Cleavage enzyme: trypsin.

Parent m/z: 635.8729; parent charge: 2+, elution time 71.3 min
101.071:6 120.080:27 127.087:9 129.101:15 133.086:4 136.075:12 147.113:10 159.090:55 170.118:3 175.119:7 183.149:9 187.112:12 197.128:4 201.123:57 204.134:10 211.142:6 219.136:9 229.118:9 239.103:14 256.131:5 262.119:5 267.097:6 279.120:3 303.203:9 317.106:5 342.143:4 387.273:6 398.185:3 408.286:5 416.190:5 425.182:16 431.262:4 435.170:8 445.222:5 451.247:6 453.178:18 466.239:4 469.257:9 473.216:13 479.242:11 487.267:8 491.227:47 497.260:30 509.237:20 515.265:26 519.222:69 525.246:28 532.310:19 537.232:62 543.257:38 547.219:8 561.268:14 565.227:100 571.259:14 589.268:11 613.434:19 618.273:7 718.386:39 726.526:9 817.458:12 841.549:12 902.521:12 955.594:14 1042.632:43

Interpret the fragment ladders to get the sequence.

Since the precursor at m/z 635.8729 has charge 2+, its neutral mass is 1269.731 Da.

The y ions, taken from the C-terminus, build up from water plus a proton (19.018):
y1 175.119: +156.101 = R
y3 387.273: +212.154 = tentatively L/I + V, order unknown
y5 613.434: +226.161 = a mass that would fit L/I + L/I
y6 726.526: +113.092 = L/I
y7 841.549: +115.023 = D
y8 955.594: +114.045 = N
y9 1042.632: +87.038 = S
From the final y ion to the whole peptide (MH+): 228.11 = tentatively D + L/I, or E + V, or M + P, order unknown

What the steps support is [228.11 Da]SNDL[226.161 Da][212.154 Da]R; they leave the rest open. Mass does not tell L from I, so L stands for either.

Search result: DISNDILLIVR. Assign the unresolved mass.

228.11: DI, 228.111 by calculation
226.161: LL, 226.168 by calculation
212.154: IV, 212.152 by calculation
Its calculated mass is 1269.729 Da, and the precursor gives 1269.731.

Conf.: 99%
Peak assignments: 201.123 a_2, 1042.632 y_9, 613.434 y_5, 955.594 y_8, 841.549 y_7, 229.118 b_2, 726.526 y_6, 175.119 y_1, 387.273 y_3